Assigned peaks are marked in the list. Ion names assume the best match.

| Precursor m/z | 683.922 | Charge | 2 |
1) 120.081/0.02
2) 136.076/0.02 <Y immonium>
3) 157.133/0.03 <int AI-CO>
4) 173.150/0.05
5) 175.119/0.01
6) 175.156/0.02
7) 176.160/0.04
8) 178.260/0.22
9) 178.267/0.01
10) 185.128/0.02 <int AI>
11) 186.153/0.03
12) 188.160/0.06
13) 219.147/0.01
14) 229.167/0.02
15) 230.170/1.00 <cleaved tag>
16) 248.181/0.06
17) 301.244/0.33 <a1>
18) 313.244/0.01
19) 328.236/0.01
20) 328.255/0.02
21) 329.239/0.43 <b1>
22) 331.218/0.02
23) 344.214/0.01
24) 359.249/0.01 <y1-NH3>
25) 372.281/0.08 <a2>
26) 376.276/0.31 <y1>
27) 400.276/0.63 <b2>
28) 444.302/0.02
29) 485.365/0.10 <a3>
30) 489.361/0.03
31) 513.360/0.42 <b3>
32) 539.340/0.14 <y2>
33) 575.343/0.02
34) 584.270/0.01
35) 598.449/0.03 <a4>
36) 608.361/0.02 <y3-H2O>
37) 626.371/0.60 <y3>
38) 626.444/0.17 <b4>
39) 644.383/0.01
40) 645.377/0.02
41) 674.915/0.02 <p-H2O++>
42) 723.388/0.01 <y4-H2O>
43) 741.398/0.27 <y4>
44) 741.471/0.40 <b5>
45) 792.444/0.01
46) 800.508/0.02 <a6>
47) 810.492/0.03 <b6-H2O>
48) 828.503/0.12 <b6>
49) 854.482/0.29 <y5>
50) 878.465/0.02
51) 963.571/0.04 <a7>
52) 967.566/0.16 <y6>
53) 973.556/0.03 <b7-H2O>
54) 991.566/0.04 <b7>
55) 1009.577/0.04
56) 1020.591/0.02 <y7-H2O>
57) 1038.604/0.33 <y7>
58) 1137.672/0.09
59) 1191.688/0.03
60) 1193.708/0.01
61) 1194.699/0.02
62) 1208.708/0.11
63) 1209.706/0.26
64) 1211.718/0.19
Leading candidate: (+229.16)-VAIIDSYK(+229.16)
How sure: confident, 99%
Matched intensity: 80%

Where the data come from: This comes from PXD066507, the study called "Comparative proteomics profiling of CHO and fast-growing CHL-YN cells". Organism(s): Cricetulus griseus. Conditions of this sample: tmt channels: CHO-K1-IgG cells, CHL-YN-IgG cells, lung tissue (triplicates); fraction: 12. The proteins had been digested by trypsin. These are HCD spectra acquired on Orbitrap Fusion Lumos.